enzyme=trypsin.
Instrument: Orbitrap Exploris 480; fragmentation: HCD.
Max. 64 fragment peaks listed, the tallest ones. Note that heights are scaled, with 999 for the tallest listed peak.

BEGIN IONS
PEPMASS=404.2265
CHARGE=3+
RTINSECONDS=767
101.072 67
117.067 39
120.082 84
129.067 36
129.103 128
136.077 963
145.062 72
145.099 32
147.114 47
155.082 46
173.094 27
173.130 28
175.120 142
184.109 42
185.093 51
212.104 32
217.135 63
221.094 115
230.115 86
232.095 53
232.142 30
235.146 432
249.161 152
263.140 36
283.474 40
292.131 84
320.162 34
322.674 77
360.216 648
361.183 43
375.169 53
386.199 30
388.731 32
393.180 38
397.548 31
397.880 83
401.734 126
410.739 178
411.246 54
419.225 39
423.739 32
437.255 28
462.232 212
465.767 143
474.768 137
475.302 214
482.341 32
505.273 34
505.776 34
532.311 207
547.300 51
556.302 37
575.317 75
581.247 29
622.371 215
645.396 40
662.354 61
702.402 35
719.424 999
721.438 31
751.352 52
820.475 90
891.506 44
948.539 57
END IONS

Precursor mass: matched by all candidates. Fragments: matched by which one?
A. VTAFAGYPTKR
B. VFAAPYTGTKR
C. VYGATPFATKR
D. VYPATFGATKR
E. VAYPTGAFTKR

C (VYGATPFATKR). Matched b and y ions per candidate: 4 for A, 2 for B, 13 for C, 7 for D and 3 for E.

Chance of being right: 0.99
Fragment matches: int GA-28 at 101.072; F immonium at 120.082; int GA at 129.067; Y immonium at 136.077; int AT-28 at 145.099; int AT-18 at 155.082; int AT at 173.094; y1 at 175.120; int GAT-18 at 212.104; int YG at 221.094; int GAT at 230.115; a2 at 235.146; b2 at 263.140; int YGA at 292.131; b3 at 320.162; y6^2 at 360.216; int YGAT at 393.180; y7-18^2 at 401.734; y7^2 at 410.739; y8-18^2 at 437.255; y9-18^2 at 465.767; y9^2 at 474.768; y4 at 475.302; y10-18^2 at 547.300; y10^2 at 556.302; y5 at 622.371; y6-17 at 702.402; y6 at 719.424; y7 at 820.475; y8 at 891.506; y9 at 948.539